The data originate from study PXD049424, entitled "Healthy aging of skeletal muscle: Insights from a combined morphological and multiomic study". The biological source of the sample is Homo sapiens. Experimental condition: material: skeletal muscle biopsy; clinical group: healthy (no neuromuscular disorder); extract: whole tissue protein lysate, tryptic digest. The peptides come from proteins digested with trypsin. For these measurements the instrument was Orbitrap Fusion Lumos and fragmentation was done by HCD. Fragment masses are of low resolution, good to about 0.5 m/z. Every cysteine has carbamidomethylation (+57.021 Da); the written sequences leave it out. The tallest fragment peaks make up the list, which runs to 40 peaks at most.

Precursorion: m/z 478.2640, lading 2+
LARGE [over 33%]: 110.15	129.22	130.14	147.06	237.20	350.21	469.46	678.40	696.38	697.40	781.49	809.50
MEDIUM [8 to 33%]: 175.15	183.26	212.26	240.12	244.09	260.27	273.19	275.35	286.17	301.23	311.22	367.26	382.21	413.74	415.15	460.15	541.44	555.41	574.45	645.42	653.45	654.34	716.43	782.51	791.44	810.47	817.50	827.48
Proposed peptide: EREPPSIK - confident, 99%
Modifications: none | Monoisotopic mass: 954.5134 Da | Bond coverage: 5 of 7 | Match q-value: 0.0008 | Protein's organism: Homo sapiens | Precursor neutral mass: 954.513 Da | Stretches of unproven order: P4-S6
Ion assignments: b6 = 696.38 | y1 = 147.06 | y1-18 = 129.22 | precursor-18^2+ = 469.46 | b7 = 809.50 | b6-18 = 678.40 | b6 13C = 697.40 | y5 = 541.44 | b3 = 415.15 | b7 13C = 810.47 | y2 = 260.27 | y7^2+ = 413.74 | b7-18 = 791.44 | b2 = 286.17 | y6-17 = 653.45